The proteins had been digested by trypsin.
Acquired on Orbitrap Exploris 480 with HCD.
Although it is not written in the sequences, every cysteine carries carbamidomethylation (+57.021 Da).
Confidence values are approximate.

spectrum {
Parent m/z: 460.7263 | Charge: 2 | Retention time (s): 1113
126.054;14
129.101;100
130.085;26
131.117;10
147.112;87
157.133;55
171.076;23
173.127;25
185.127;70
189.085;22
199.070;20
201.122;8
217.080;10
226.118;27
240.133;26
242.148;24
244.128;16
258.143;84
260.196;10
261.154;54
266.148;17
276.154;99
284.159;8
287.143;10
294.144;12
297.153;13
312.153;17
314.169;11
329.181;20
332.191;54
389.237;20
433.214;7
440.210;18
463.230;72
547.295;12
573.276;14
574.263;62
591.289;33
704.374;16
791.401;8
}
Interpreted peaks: y1-H2O 129.101, y1-NH3 130.085, y1 147.112, int. SL-CO 173.127, a2 189.085, b2-H2O 199.070, int. SL 201.122, b2 217.080, int. LQ 242.148, y2-NH3 244.128, y2 261.154, b3-H2O 312.153, int. SLQ 329.181, y3 332.191, b4-H2O 440.210, y4 463.230, y5-NH3 574.263, y5 591.289, y6 704.374, y7 791.401
Peptide candidates:
* ESLQMANK	0.99
Mods: none; Calculated monoisotopic mass: 919.4433 Da; Error: -5.7 ppm; Matched intensity: 56%; Bond coverage: 7 of 7; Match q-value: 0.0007; Observed mass: 919.438 Da